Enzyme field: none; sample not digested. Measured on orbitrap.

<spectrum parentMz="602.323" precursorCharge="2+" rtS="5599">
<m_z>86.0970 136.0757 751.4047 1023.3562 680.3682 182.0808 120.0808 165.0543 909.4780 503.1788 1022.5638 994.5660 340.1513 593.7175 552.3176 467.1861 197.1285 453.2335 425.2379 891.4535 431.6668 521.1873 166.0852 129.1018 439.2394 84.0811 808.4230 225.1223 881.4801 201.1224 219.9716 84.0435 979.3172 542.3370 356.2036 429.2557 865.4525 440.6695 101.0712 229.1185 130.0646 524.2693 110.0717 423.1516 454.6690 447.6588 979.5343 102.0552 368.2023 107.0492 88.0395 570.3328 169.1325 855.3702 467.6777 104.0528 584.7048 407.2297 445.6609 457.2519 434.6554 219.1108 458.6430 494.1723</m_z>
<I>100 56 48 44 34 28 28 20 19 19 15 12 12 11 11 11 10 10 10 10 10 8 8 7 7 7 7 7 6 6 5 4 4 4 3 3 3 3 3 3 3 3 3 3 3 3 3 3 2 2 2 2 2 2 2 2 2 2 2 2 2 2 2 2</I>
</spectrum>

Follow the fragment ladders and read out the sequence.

Converting the precursor at m/z 602.323 (2+) to neutral mass gives 1202.631 Da.

Series: y; read from: C-terminus; start: water plus a proton (19.018):
y1 182.0808: +163.0630 = Y
y? 552.3176: +370.2368 = an unread stretch
y? 680.3682: +128.0506 = Q
y? 751.4047: +71.0365 = A
y? 979.5343: +228.1296 = a gap that fits D + L/I, or E + V (order open)
End of the y ladder to MH+: 224.10 = a gap that fits H + S (order open)

Series: b; read from: N-terminus; start: a proton (1.007):
b? 225.1223: +224.1150 = an unread stretch
b? 340.1513: +115.0290 = D
b? 453.2335: +113.0822 = L/I
b? 524.2693: +71.0358 = A
b? 808.4230: +284.1537 = a gap that fits Q + R (order open)
b? 909.4780: +101.0550 = T
b? 1022.5638: +113.0858 = L/I
From: last b ion; to: whole peptide (MH+ - H2O); difference: 163.06 = Y

The complement of y 552.3176 lies 156.09 from b 808.4230: R

The steps fix [224.1150 Da]DLAQRTLY, where a mass stands for residues that they leave open. Read L as L or I.

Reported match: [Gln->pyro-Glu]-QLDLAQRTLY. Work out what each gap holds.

224.1150: [Gln->pyro-Glu]-QL, 224.116 by calculation
The peptide's calculated mass is 1202.630 Da.

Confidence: secure
Annotation: {"182.0808": "y1", "552.3176": "y4", "680.3682": "y5", "751.4047": "y6", "979.5343": "y8", "225.1223": "b2", "340.1513": "b3", "453.2335": "b4", "524.2693": "b5", "808.4230": "b7", "909.4780": "b8", "1022.5638": "b9", "891.4535": "b8-H2O", "84.0435": "a1", "197.1285": "a2", "425.2379": "a4", "881.4801": "a8", "994.5660": "a9", "201.1224": "LD-CO internal", "229.1185": "LD internal", "356.2036": "AQR internal", "457.2519": "AQRT internal", "86.0970": "imm. L/I", "88.0395": "imm. D", "101.0712": "imm. Q", "136.0757": "imm. Y"}